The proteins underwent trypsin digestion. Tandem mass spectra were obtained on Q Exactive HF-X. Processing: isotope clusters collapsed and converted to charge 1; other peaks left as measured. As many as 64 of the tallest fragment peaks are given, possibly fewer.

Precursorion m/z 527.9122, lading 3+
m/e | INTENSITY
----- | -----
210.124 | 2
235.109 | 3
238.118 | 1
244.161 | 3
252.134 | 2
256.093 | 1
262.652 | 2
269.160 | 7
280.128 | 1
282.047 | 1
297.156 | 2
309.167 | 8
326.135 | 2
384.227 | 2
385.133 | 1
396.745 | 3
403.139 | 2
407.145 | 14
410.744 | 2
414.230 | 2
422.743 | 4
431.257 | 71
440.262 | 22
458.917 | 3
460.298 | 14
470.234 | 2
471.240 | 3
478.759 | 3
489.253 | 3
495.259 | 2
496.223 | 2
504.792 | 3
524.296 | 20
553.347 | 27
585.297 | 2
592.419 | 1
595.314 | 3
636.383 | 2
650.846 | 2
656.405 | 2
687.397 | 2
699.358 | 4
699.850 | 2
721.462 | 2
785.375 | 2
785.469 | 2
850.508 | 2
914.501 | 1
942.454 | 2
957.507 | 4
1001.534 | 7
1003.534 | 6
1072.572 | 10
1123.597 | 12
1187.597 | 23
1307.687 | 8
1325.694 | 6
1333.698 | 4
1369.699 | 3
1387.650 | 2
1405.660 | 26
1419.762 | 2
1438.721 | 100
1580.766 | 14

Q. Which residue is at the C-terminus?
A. Arginine, symbol R.

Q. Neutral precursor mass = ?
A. Using (m/z − 1.00728) × 3, the mass is 1580.715 Da.

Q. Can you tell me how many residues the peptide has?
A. Number of residues: 13.

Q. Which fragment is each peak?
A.
262.652 → y4++
282.047 → b2
297.156 → b3-H3PO4
384.227 → y6-H2O++
460.298 → y4-CH4SO
495.259 → p-H3PO4+++
524.296 → y4
585.297 → y10-H2O++
592.419 → y5-CH4SO
650.846 → y11++
721.462 → y6-CH4SO
850.508 → y7-CH4SO
914.501 → y7
1001.534 → y8
1072.572 → y9
1123.597 → y10-CH4SO
1187.597 → y10
1369.699 → y12-H3PO4

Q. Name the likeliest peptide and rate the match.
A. NS[Phospho]IDASEEK[Label:2H(4)]PVM[Oxidation]R[Label:13C(6)], probability 0.99

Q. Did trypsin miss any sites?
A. No, none.

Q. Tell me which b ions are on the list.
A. b2.

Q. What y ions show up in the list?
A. y4, y7, y8, y9, y10 and y11.

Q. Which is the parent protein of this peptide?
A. Lymphoid-specific helicase (HELLS, Q9NRZ9), residues 114 to 126.